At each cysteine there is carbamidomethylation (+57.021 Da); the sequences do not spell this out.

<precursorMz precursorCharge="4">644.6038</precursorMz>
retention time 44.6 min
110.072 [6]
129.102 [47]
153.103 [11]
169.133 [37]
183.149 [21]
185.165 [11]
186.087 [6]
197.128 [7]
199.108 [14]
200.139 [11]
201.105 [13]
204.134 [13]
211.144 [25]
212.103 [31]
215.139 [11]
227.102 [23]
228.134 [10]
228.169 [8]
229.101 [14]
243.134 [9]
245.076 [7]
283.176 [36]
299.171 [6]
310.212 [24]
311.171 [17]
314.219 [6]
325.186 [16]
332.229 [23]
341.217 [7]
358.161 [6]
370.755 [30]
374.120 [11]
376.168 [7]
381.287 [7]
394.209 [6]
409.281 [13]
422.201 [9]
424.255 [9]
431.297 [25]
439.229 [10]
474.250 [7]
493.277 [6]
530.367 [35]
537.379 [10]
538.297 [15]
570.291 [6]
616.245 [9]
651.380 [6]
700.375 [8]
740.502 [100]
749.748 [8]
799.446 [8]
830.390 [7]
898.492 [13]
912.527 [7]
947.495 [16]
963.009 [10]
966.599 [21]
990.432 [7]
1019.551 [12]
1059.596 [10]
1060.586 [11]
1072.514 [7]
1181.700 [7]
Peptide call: GGPVQVLEDEELKSQPEPLVVKGK (high)
Matched intensity: 78%; Organism: Homo sapiens; Precursor neutral mass: 2574.386 Da
Fragment ions:
740.502	y7
129.102	y1-H2O
169.133	internal PV-CO
283.176	a4
530.367	y5
212.103	b3
370.755	y7++
431.297	y4
211.144	internal PL
310.212	internal PLV
227.102	internal PE
332.229	y3
966.599	y9
183.149	internal PL-CO
311.171	b4
325.186	internal PVQ
538.297	b6
199.108	internal PE-CO
204.134	y2
409.281	internal PLVV
898.492	y16++
1019.551	y18++
374.120	internal EDE
200.139	internal VQ-CO
215.139	internal LE-CO
963.009	y17++
439.229	b5
537.379	internal PLVVK
228.134	internal VQ
422.201	b5-NH3
243.134	internal LE
424.255	internal PVQV
228.169	internal VK
245.076	internal ED
341.217	internal QVL
197.128	internal PV
358.161	internal LED
314.219	y3-H2O
651.380	b7

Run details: The sample under study is from Homo sapiens. Digestion enzyme: trypsin. Fragmentation by HCD.